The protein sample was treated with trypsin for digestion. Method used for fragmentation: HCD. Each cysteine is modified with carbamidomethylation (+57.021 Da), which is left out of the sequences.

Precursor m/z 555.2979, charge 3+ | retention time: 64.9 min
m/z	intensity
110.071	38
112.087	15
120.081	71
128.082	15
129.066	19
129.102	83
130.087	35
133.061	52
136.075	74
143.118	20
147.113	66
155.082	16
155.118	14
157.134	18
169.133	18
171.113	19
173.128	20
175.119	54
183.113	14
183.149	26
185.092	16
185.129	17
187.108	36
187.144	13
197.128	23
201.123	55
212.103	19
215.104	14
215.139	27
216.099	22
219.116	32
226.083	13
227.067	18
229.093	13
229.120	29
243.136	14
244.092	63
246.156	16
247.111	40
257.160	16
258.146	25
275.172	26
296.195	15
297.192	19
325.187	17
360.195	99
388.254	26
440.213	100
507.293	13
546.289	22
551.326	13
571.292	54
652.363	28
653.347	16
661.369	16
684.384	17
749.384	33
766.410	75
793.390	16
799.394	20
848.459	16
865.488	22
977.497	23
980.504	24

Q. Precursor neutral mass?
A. Using (m/z − 1.00728) × 3, the mass is 1662.872 Da.

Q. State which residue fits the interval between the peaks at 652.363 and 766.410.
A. The observed gap, 114.047, agrees with the residue mass of asparagine (N), 114.043.

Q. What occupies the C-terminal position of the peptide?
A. Lysine (K).

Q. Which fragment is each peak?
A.
- y1-H2O, 129.102
- y1-NH3, 130.087
- immonium Y, 136.075
- y1, 147.113
- b2-CH4SO, 183.113
- int PGG, 212.103
- a2, 219.116
- b2, 247.111
- y2-H2O, 257.160
- y2-NH3, 258.146
- y2, 275.172
- b3-CH4SO, 296.195
- int IPGG, 325.187
- b3, 360.195
- y3, 388.254
- int PGGID, 440.213
- b6-CH4SO, 507.293
- y4, 551.326
- b6, 571.292
- y5, 652.363
- b7, 684.384
- y6-NH3, 749.384
- y6, 766.410
- b8, 799.394
- y7-NH3, 848.459
- y7, 865.488
- y8, 980.504

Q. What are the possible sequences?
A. M[Oxidation]VIPGGIDVNTYLQK [0.99]

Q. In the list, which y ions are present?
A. y1, y2, y3, y4, y5, y6, y7 and y8.